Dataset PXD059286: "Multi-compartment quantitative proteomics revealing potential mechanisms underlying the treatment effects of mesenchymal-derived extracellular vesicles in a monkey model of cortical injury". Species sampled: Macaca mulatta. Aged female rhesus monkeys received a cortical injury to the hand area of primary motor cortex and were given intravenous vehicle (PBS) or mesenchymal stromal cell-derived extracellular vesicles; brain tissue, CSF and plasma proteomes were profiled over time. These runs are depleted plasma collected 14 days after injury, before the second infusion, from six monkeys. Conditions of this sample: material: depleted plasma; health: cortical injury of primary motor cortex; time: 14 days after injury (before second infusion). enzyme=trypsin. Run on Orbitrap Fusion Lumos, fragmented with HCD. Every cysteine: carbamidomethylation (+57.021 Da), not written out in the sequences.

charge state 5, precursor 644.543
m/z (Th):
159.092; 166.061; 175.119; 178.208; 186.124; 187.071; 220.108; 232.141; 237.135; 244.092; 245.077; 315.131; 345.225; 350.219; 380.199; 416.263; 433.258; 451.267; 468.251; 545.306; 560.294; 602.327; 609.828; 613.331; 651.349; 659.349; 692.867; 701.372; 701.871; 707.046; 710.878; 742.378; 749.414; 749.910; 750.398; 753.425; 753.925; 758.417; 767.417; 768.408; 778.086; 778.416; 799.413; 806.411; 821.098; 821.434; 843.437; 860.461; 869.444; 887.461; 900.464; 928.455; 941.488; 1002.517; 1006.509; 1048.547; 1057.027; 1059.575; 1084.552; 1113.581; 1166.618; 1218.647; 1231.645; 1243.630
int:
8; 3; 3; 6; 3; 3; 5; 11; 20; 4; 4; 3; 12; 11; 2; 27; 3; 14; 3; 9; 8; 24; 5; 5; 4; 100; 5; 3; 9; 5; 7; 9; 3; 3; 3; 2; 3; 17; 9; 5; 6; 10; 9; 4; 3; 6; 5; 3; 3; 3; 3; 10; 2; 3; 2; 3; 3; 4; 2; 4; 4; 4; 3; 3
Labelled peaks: 175.12 = y1 +R, 232.14 = y2 +G, 345.23 = y3 +L, 416.26 = y4 +A, 545.31 = y5 +E, 602.33 = y6 +G, 659.35 = y7 +G, 758.42 = y8 +V, 887.46 = y9 +E, 750.40 = y15 2+, 843.44 = y16 2+ +W, 237.14 = b2 +VH, 350.22 = b3 +L, 451.27 = b4 +T, 806.41 = b7 +PEE, 1048.55 = b9 +KN, 560.29 = b10 2+ +A, 1218.65 = b11 +V, 609.83 = b11 2+, 710.88 = b13 2+ +TT, 767.42 = b14 2+ +L, 860.46 = b15 2+ +W, 1059.58 = b19 2+, 1166.62 = b21 2+ +VD, 778.09 = b21 3+, 821.10 = b22 3+ +E, 869.44 = y9-H2O, 941.49 = y18-H2O 2+, 433.26 = b4-H2O, 651.35 = b12-H2O 2+, 701.87 = b13-H2O 2+, 778.42 = a7, 186.12 = GK internal, 187.07 = GE internal, 244.09 = GGE internal, 245.08 = DE internal, 315.13 = GGEA internal, 159.09 = immonium W, 821.43 = b22 3+ M+1
Sequence: VHLTPEEKNAVTTLWGKVNVDEVGGEALGR
Confidence: 99%
Alternatives: -
Modified residues: none
Intensity explained: 79%
Bond coverage: 20 of 29